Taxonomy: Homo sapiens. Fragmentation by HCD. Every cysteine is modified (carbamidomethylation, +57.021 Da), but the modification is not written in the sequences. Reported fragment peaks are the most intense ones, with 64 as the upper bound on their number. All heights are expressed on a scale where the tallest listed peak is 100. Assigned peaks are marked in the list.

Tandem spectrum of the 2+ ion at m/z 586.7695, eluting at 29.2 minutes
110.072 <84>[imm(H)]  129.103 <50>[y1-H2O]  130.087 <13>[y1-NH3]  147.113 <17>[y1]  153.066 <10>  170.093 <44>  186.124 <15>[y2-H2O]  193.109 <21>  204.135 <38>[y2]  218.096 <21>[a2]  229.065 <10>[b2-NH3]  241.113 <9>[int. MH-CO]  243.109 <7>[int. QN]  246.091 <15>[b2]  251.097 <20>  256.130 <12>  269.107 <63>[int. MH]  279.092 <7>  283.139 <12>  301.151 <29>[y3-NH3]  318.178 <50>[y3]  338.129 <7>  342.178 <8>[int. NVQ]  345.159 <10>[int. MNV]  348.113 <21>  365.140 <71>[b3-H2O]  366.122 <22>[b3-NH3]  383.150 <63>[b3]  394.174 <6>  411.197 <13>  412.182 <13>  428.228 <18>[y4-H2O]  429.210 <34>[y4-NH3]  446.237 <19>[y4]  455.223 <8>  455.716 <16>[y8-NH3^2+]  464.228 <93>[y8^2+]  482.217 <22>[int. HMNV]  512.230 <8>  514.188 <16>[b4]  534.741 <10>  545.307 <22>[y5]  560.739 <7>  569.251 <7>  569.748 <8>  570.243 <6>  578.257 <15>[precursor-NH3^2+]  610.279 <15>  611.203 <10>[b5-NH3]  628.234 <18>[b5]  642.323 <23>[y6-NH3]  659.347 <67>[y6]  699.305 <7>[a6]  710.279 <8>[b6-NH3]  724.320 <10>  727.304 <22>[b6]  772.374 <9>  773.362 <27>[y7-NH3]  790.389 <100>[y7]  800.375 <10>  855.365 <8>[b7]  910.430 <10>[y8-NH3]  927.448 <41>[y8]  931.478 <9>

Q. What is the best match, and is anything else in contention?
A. NMHMNVQNGK [confident]